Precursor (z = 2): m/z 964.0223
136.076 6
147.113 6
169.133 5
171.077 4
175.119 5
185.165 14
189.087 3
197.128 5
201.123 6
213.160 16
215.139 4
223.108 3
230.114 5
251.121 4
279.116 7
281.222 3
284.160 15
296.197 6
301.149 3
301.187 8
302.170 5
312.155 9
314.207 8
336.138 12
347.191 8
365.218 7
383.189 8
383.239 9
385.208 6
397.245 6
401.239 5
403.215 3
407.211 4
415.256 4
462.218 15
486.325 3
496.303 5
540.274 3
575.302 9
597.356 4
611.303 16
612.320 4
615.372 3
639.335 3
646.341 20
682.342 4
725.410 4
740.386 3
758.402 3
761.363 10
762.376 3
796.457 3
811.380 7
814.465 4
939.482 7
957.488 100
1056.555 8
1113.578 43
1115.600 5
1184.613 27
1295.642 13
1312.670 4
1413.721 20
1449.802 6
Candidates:
1) LVTSLTQAGVPVDALDAEK | 99%
Formula: C84H143N21O30
Monoisotopic mass: 1926.0310 Da
Matched intensity: 76%
Backbone bonds with an ion: 15 of 18
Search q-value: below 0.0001
Observed mass: 1926.030 Da
Peaks accounted for: y1 = 147.113; int. VP-CO = 169.133; int. TS-H2O = 171.077; a2 = 185.165; int. TS = 189.087; int. VP = 197.128; int. VT = 201.123; b2 = 213.160; int. LT = 215.139; int. TQ = 230.114; int. TSL-H2O = 284.160; b3-H2O = 296.197; int. TQA = 301.149; int. TSL = 302.170; int. PVD = 312.155; b3 = 314.207; y3 = 347.191; int. PVDA = 383.189; b4 = 401.239; int. TSLT = 403.215; y4 = 462.218; y5 = 575.302; b6-H2O = 597.356; int. PVDALD = 611.303; b6 = 615.372; y6 = 646.341; y7 = 761.363; b8-H2O = 796.457; b8 = 814.465; y9-H2O = 939.482; y9 = 957.488; y10 = 1056.555; y11 = 1113.578; y12 = 1184.613; y13-NH3 = 1295.642; y13 = 1312.670; y14 = 1413.721

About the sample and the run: The sample under study is from Dreissena polymorpha. Digestion protease: trypsin. The mass spectrometer was Q Exactive.